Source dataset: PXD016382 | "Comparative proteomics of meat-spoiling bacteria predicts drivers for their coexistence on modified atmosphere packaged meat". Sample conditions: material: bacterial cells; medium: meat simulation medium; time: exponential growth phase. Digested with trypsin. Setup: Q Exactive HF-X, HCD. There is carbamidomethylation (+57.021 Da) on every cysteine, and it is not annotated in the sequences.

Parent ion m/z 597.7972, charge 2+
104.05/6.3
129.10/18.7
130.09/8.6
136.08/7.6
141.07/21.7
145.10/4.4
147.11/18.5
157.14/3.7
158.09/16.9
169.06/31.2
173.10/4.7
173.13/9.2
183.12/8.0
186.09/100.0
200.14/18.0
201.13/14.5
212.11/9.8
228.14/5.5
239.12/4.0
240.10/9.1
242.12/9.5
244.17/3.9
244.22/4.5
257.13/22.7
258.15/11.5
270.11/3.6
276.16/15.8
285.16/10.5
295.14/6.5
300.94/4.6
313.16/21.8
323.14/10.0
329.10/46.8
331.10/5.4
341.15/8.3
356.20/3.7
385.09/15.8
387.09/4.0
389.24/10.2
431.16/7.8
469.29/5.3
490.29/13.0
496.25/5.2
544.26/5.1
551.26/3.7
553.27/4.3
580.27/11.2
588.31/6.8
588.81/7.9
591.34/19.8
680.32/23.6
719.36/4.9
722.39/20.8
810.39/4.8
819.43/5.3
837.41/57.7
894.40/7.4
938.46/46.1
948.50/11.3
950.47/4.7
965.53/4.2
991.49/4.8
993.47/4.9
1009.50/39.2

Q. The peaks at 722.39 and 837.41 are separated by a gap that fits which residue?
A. The gap equals 115.02 and corresponds to aspartate (D), which has a residue mass of 115.03.

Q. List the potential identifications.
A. {"ANATDMTTIEK": 0.99}

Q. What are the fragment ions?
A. 104.05 -> immonium M | 129.10 -> y1-H2O | 130.09 -> y1-NH3 | 145.10 -> internal-AT-CO | 147.11 -> y1 | 158.09 -> a2 | 169.06 -> b2-NH3 | 173.10 -> internal-AT | 186.09 -> b2 | 239.12 -> b3-H2O | 240.10 -> b3-NH3 | 257.13 -> b3 | 258.15 -> y2-H2O | 276.16 -> y2 | 341.15 -> b4-NH3 | 389.24 -> y3 | 490.29 -> y4 | 496.25 -> y9-H2O++ | 553.27 -> y10-H2O++ | 591.34 -> y5 | 722.39 -> y6 | 837.41 -> y7 | 938.46 -> y8 | 991.49 -> y9-H2O | 1009.50 -> y9

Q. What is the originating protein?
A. GMP synthase [glutamine-hydrolyzing] (guaA, A0AAW9K3B7, Carnobacterium maltaromaticum), residues 2 to 12.

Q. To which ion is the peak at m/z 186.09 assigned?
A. That peak, m/z 186.09, is b2: the first 2 residues (AN), charge 1+.

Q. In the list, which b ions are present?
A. b2 and b3.

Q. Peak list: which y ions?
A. y1, y2, y3, y4, y5, y6, y7, y8 and y9.